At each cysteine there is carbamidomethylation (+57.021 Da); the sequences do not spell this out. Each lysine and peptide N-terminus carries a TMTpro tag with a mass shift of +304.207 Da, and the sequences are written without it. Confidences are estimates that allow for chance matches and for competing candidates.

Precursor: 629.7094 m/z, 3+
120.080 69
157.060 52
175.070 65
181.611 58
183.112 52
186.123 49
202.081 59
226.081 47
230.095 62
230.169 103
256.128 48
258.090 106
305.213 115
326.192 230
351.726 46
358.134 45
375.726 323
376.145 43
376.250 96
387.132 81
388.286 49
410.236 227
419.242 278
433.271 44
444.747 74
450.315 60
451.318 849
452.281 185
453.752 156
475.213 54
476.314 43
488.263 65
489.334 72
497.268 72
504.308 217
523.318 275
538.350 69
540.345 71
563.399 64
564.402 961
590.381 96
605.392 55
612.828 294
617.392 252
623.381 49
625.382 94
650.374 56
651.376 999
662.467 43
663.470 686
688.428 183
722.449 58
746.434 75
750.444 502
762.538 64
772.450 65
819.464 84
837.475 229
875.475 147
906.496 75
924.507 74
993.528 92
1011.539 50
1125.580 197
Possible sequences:
1) FAQVSSSNVVLK (almost certain, 99%)
Chemical formula: C73[13C]14H145N17[15N]4O24; Intensity explained: 57%; Protein: Uncharacterized protein C1orf198 (C1orf198, Q9H425); Protein positions: 307-318; Organism: Homo sapiens; Precursor neutral mass: 1886.106 Da
Ions assigned: b3 at 651.38, y2 at 564.40, y1 at 451.32, y3 at 663.47, b4 at 750.44, b2 at 523.32, b5 at 837.48, b8 at 1125.58, b1 at 452.28, whole tag at 305.21, b7-18 at 993.53, b5-18 at 819.46, b6-18 at 906.50, b6 at 924.51, immonium F at 120.08, SS internal at 175.07, y4 at 762.54, SN internal at 202.08, a4 at 722.45, SS-18 internal at 157.06, b7 at 1011.54, a3 at 623.38, SSSN internal at 376.15

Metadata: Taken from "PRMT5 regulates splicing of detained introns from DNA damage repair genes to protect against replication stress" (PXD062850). The biological material was derived from Homo sapiens. Recorded for this sample: material: Merkel cell carcinoma cells. Proteolytic enzyme: trypsin. Which instrument and fragmentation? Orbitrap Eclipse and HCD.